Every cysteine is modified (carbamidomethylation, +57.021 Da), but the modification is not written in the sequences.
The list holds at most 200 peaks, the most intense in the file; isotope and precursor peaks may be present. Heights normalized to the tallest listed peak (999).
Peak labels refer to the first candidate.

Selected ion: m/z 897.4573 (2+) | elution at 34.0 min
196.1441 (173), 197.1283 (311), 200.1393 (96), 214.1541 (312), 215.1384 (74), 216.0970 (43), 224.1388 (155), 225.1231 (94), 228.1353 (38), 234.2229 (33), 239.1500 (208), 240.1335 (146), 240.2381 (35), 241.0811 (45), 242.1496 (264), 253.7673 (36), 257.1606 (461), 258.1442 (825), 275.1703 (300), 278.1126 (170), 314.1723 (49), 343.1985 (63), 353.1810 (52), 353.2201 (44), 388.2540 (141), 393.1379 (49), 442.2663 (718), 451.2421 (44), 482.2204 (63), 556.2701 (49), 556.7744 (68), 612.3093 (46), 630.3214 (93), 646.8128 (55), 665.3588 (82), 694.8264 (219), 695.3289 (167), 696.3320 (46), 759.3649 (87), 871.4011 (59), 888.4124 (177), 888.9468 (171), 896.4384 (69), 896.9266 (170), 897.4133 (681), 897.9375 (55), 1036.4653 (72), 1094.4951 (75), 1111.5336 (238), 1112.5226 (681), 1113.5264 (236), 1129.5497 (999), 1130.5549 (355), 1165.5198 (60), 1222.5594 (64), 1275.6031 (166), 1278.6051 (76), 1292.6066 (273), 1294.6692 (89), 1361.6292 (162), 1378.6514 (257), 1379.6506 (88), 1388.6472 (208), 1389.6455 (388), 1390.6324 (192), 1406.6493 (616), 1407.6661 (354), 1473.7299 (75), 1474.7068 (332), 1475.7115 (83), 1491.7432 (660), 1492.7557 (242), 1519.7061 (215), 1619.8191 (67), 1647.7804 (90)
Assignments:
internal-TL-H2O 197.13
internal-NI-CO 200.14
a2 214.15
internal-TL 215.14
b2-H2O 224.14
b2-NH3 225.12
internal-NI 228.14
b2 242.15
y2-H2O 257.16
y2-NH3 258.14
y2 275.17
internal-YN 278.11
a3 343.20
b3-H2O 353.18
y3 388.25
internal-DYN 393.14
b4-H2O 482.22
b10-H2O++ 556.27
b11++ 646.81
y5 665.36
b12-H2O++ 694.83
b12-H2O++ isotope 695.33
precursor-NH3++ 888.95
b10-H2O 1111.53
b10-NH3 1112.52
b10-NH3 isotope 1113.53
b10 1129.55
b10 isotope 1130.55
b11 1292.61
y11 1294.67
a12 1378.65
a12 isotope 1379.65
b12-H2O 1388.65
b12 1406.65
b14 1647.78
First choice: QLEEGRTLSDYNIQK
P(correct): 99%
Modifications: none | Elemental formula: C76H124N22O28 | Monoisotopic mass: 1792.8955 Da | Mass error: +2.5 ppm | Matched intensity: 57% | Precursor neutral mass: 1792.900 Da

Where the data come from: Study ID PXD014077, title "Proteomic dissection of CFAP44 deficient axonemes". Source species: Leishmania mexicana MHOM/GT/2001/U1103. Sample details: strain: MHOM/GT/2001/U1103 Cas9 T7; material: flagellar skeletons (axonemes) of promastigotes; genotype: parental (Cas9 T7); extract: detergent- and salt-insoluble flagellar skeleton fraction. Digested with trypsin. Mass spectrometer: Q Exactive. Fragmentation method: HCD.